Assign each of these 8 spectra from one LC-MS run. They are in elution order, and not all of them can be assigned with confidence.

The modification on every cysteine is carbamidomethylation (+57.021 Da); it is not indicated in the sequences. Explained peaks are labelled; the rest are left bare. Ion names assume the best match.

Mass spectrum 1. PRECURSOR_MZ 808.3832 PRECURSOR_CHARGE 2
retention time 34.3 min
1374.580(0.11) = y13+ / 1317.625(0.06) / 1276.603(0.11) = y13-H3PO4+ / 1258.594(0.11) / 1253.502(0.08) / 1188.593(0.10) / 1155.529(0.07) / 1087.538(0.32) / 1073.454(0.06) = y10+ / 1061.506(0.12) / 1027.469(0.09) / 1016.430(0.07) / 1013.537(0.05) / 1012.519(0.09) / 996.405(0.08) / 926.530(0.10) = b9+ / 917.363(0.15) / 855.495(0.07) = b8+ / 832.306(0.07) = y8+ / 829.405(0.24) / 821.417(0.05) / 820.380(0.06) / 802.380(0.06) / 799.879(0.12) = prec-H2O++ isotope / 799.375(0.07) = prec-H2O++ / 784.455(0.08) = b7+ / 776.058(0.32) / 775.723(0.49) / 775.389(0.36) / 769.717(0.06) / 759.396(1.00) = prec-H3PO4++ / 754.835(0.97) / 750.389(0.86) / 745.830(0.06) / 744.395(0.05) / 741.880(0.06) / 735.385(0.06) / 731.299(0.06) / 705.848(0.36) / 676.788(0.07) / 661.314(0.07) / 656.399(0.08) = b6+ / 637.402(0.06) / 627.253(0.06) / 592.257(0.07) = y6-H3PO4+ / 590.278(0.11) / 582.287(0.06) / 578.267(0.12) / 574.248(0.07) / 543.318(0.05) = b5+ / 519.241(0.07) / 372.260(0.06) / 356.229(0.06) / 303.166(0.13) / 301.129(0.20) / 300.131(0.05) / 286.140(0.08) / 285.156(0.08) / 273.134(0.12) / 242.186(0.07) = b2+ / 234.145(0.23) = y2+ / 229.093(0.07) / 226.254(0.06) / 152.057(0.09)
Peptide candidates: {"KITAELQAASSS(+79.97)DSK": 0.40, "KITAELQAAS(+79.97)SSDSK": 0.35, "KITAELQAASS(+79.97)SDSK": 0.20}
The doubt is over which residue is modified.

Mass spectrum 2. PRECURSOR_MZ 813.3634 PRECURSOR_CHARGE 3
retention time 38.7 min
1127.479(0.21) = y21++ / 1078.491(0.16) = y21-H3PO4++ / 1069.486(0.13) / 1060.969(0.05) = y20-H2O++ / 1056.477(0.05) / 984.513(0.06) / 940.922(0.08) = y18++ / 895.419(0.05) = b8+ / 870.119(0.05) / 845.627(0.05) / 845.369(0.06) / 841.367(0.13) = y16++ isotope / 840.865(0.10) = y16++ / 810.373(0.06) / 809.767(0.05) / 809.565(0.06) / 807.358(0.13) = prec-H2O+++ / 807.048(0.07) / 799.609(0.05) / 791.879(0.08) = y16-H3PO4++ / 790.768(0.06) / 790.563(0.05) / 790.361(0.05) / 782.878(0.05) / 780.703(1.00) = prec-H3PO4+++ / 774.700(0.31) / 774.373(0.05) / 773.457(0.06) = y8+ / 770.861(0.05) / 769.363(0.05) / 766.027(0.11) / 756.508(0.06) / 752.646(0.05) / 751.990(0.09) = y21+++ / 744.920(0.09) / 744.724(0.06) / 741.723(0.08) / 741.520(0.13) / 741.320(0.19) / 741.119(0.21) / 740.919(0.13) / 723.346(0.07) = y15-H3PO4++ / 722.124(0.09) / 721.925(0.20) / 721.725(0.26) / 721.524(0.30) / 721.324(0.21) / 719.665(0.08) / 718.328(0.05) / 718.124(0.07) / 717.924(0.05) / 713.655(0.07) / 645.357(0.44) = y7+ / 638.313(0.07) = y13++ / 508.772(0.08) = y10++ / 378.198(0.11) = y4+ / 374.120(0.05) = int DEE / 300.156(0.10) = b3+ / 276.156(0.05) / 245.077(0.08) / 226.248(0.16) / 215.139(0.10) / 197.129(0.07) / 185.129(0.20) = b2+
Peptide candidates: {"AIDEESLHTS(+79.97)SGDNEKPAVSSGK": 0.50, "AIDEESLHT(+79.97)SSGDNEKPAVSSGK": 0.30, "AIDEESLHTSS(+79.97)GDNEKPAVSSGK": 0.05}
The doubt is over which residue is modified.

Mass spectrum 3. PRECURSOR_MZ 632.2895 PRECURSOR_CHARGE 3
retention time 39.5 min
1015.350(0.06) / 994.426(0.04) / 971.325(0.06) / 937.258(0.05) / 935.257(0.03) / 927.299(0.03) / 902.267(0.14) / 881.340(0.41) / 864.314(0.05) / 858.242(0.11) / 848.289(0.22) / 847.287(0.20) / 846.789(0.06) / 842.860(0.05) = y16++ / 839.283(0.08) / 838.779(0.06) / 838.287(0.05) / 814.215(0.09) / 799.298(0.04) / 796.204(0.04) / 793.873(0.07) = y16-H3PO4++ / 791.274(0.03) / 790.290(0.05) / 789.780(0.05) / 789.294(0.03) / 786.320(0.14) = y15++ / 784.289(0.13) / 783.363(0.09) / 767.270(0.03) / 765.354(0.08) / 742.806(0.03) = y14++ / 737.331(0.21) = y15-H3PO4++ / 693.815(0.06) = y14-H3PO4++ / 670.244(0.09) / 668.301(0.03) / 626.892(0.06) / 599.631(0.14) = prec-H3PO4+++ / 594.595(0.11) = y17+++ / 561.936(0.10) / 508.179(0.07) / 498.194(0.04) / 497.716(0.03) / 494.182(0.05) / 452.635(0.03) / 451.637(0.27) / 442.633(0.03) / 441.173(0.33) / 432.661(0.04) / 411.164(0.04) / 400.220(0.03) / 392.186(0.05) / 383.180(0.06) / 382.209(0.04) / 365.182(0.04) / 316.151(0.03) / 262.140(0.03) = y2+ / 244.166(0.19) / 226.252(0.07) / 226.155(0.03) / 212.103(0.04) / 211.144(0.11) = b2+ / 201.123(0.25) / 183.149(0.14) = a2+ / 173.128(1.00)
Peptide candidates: {"LPISGGGS(+79.97)GVEEQRGEDK": 0.60, "anything else": 0.40}

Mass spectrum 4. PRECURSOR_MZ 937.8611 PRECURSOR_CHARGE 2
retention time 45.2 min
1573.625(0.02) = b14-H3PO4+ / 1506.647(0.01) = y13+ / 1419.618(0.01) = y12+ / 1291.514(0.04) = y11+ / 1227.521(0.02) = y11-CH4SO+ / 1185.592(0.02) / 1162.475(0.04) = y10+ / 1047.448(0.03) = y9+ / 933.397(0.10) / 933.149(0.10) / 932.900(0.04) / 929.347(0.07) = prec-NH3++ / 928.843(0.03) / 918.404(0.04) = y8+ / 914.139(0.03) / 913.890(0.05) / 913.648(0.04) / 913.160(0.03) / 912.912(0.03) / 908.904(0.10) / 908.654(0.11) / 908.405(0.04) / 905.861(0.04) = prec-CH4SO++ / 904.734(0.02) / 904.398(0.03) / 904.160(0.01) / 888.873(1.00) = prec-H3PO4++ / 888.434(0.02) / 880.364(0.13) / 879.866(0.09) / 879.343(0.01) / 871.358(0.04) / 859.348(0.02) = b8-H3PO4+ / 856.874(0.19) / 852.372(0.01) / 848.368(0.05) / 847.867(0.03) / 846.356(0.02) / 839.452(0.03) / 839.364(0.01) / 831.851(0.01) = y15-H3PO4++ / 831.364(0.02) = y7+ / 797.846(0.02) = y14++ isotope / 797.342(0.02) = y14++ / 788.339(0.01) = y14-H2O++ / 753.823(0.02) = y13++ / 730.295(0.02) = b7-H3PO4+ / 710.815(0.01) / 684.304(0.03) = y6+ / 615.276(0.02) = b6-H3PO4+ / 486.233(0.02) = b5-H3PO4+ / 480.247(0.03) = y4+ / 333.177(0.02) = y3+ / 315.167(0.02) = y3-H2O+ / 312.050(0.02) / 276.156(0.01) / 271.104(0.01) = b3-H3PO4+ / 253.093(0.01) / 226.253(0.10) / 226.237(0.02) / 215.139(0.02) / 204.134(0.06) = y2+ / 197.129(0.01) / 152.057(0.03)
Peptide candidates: {"NS(+79.97)SSKEDESFGM(+15.99)FEGK": 0.50, "NSS(+79.97)SKEDESFGM(+15.99)FEGK": 0.50}
The doubt is over which residue is modified.

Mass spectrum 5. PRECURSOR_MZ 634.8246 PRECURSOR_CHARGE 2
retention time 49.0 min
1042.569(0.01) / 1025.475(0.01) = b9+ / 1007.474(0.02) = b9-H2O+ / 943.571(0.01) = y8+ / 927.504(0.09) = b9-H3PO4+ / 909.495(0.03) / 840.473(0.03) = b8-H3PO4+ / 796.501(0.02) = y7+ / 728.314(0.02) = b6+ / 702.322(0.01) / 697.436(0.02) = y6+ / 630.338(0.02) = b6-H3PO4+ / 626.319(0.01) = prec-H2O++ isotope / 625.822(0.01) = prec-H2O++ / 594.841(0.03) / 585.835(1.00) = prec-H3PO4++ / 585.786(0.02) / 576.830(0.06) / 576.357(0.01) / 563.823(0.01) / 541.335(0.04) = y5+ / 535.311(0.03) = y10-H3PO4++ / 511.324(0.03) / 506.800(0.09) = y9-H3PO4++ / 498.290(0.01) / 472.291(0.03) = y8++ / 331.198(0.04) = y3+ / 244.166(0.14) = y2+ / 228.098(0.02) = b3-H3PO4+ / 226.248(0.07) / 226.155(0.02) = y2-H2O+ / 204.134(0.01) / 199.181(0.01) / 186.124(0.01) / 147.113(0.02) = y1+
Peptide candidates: {"TGS(+79.97)FVRPISPK": 0.99}
Modified residues: phosphorylation on S3
Protein match: AMP deaminase (AMPD, O80452)

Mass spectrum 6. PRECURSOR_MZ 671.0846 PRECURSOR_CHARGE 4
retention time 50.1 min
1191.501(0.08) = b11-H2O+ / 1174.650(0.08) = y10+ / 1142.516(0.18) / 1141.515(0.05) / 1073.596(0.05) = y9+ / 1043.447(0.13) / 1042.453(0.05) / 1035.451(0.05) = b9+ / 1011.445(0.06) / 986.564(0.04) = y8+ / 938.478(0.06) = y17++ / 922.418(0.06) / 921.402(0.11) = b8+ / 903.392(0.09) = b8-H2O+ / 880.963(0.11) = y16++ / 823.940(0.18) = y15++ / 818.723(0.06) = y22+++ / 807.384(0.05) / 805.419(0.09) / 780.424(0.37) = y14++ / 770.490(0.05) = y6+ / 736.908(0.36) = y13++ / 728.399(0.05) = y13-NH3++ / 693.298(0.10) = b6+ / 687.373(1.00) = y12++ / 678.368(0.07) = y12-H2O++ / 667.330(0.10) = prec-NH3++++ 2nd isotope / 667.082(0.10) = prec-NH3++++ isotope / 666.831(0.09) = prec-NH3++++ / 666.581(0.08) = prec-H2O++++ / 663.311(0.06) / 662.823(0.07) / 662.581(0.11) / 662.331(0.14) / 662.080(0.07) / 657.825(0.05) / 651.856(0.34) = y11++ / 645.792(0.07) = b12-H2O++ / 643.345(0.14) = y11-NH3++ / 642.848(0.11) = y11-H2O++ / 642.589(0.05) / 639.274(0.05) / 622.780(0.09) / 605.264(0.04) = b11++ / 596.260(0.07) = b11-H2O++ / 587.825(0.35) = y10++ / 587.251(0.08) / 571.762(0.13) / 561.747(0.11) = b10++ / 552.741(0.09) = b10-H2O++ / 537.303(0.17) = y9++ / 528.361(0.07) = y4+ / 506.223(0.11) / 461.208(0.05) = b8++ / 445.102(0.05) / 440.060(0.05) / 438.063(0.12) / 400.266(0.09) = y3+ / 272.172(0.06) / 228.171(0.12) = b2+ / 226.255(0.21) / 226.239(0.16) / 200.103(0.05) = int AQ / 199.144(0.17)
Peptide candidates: {"KVPS(+79.97)SNLDNSSVAQTSSELEKPKR": 0.60, "KVPSS(+79.97)NLDNSSVAQTSSELEKPKR": 0.40}
The doubt is over which residue is modified.

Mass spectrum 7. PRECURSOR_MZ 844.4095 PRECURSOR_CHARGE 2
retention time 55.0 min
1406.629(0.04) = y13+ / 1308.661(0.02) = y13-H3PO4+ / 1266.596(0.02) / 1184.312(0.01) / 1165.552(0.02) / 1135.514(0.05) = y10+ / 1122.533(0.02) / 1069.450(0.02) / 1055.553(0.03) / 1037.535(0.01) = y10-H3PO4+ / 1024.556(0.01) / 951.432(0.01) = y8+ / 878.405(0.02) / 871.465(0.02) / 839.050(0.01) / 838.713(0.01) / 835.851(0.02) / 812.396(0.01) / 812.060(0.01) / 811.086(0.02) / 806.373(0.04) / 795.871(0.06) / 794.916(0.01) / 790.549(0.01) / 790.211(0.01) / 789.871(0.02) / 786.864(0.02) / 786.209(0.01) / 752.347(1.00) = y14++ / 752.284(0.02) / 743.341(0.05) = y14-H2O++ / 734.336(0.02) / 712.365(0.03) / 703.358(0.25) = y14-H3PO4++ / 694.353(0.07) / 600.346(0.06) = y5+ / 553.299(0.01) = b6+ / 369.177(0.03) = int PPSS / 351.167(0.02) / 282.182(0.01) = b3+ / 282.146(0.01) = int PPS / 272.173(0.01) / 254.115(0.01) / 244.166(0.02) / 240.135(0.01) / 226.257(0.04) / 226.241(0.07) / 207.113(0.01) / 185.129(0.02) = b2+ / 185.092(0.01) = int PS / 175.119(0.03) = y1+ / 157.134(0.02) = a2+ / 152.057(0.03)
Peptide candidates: {"ALPPSSPSPSS(+79.97)PSLQR": 0.40, "ALPPSSPS(+79.97)PSSPSLQR": 0.40, "ALPPSSPSPS(+79.97)SPSLQR": 0.10, "anything else": 0.10}
The doubt is over which residue is modified.

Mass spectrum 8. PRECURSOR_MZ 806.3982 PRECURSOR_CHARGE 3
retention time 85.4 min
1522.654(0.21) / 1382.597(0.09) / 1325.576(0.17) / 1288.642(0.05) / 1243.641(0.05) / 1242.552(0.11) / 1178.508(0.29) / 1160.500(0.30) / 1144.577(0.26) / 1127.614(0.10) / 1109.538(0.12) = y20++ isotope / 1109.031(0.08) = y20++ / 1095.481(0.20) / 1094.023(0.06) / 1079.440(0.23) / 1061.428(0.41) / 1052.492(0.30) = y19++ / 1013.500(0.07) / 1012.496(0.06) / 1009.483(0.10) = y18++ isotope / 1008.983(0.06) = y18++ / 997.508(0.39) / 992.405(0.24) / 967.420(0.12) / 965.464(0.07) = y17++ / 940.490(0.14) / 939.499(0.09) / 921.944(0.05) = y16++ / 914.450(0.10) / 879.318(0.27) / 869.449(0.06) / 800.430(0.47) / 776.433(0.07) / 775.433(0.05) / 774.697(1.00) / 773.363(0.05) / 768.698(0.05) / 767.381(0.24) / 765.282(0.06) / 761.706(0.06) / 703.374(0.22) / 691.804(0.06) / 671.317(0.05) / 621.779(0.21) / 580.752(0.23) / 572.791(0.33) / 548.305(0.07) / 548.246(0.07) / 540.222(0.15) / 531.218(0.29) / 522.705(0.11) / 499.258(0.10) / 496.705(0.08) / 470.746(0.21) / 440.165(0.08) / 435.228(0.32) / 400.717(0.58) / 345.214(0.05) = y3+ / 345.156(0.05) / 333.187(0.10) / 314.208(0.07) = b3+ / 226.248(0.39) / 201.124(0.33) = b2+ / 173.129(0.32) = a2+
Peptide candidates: {"SLISSSSSGFRTPPPY(+79.97)LNTPTK": 0.35, "SLISSSSSGFRT(+79.97)PPPYLNTPTK": 0.15, "SLISSSSSGFRTPPPYLNT(+79.97)PTK": 0.15, "SLISSSS(+79.97)SGFRTPPPYLNTPTK": 0.10, "anything else": 0.25}
The doubt is over which residue is modified.

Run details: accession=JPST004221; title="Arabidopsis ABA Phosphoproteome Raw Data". The sample originates from Arabidopsis thaliana. Digestion of the proteins employed trypsin. Instrument: Q Exactive; fragmentation: HCD.